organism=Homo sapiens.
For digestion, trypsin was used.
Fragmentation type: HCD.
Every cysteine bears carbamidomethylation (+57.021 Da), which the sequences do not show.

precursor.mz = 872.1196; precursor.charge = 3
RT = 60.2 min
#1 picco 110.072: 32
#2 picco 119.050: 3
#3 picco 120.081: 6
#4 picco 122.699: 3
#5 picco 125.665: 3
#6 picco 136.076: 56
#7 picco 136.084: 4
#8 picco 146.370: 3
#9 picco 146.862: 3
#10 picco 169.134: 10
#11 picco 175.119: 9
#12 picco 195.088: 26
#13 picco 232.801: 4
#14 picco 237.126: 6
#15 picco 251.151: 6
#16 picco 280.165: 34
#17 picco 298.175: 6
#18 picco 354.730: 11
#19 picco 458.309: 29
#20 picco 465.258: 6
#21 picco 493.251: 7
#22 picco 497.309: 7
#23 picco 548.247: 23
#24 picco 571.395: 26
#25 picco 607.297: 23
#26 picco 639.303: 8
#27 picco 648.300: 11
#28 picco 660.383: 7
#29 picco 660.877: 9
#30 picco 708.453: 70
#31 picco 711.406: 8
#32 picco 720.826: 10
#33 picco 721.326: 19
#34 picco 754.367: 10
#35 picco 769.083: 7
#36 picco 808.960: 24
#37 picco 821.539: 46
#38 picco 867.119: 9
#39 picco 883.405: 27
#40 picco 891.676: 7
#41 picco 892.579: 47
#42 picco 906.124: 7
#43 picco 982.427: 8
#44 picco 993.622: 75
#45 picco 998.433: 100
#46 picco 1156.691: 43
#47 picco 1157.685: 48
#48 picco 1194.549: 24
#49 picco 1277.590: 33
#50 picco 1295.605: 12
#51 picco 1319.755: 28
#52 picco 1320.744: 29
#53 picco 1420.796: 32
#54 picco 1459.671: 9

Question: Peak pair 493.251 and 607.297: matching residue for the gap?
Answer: Gap of 114.046 observed, consistent with residue mass 114.043 for asparagine (N).

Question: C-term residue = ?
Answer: R (arginine).

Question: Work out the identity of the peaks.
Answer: [(110.072, "H immonium"), (120.081, "F immonium"), (136.076, "Y immonium"), (175.119, "y1"), (195.088, "b2"), (251.151, "internal LH"), (280.165, "internal PVT-H2O"), (298.175, "internal PVT"), (354.730, "y6 2+"), (458.309, "y4"), (465.258, "a5"), (493.251, "b5"), (497.309, "y9 2+"), (548.247, "b10 2+"), (571.395, "y5"), (607.297, "b6"), (639.303, "b12-H2O 2+"), (648.300, "b12 2+"), (660.383, "y11 2+"), (708.453, "y6"), (720.826, "b13-H2O 2+"), (721.326, "b13-NH3 2+"), (754.367, "b7"), (808.960, "y14 2+"), (821.539, "y7"), (883.405, "b8"), (892.579, "y8"), (993.622, "y9"), (998.433, "b9"), (1156.691, "y10"), (1157.685, "y10 iso1"), (1194.549, "b11"), (1277.590, "b12-H2O"), (1295.605, "b12"), (1319.755, "y11"), (1420.796, "y12")]

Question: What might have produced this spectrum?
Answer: HGANLNFEDPVTYYTALHIAVLR
Est. probability: 99%

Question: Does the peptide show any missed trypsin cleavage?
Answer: No site was missed.